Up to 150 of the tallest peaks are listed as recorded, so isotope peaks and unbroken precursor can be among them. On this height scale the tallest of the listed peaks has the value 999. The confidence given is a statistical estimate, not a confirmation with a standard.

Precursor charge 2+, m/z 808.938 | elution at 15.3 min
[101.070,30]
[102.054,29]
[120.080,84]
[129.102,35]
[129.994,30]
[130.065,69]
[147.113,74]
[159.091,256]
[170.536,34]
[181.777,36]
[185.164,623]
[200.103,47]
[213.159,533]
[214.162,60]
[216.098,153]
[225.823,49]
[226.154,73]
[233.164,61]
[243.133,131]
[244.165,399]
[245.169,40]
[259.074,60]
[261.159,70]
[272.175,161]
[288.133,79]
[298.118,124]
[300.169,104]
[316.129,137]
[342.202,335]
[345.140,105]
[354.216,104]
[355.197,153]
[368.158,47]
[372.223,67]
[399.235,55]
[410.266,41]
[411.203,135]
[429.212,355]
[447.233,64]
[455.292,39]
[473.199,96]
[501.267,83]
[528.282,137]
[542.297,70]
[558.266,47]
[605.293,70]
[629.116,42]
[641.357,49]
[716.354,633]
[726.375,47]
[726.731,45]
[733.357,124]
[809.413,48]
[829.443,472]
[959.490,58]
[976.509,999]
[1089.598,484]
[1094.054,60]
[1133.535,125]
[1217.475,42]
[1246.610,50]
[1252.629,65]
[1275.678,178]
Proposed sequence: VLEWLFISQEQPK
P(correct): 0.99
Lower-ranked matches: none
Mods: none; Molecular formula: C77H117N17O21; Share of listed intensity explained: 85%; Bond coverage: 10 of 12; Order not shown by the fragments: V1-L2, S8-Q9
Fragment ions: 101.070 [imm Q]; 102.054 [imm E]; 120.080 [imm F]; 129.102 [y(1)-18]; 147.113 [y(1)]; 159.091 [imm W]; 185.164 [a(2)]; 213.159 [b(2)]; 214.162 [b(2) 13C]; 216.098 [int(SQ)]; 226.154 [y(2)-18]; 233.164 [int(LF-28)]; 243.133 [int(LE)]; 244.165 [y(2)]; 245.169 [y(2) 13C]; 261.159 [int(LF)]; 272.175 [int(WL-28)]; 288.133 [int(EW-28)]; 298.118 [int(EW-18)]; 300.169 [int(WL)]; 316.129 [int(EW)]; 342.202 [b(3)]; 345.140 [int(SQE)]; 354.216 [y(3)-18]; 355.197 [y(3)-17]; 372.223 [y(3)]; 411.203 [int(LEW-18)]; 429.212 [int(LEW)]; 473.199 [int(SQEQ)]; 501.267 [y(4)]; 528.282 [b(4)]; 542.297 [int(LEWL)]; 641.357 [b(5)]; 716.354 [y(6)]; 829.443 [y(7)]; 959.490 [y(8)-17]; 976.509 [y(8)]; 1089.598 [y(9)]; 1275.678 [y(10)]

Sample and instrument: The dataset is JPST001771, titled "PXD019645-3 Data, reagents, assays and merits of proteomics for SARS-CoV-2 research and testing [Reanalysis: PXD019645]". The sample: material: cells. Protease for the digest: trypsin. The measurements were made on Orbitrap Fusion Lumos.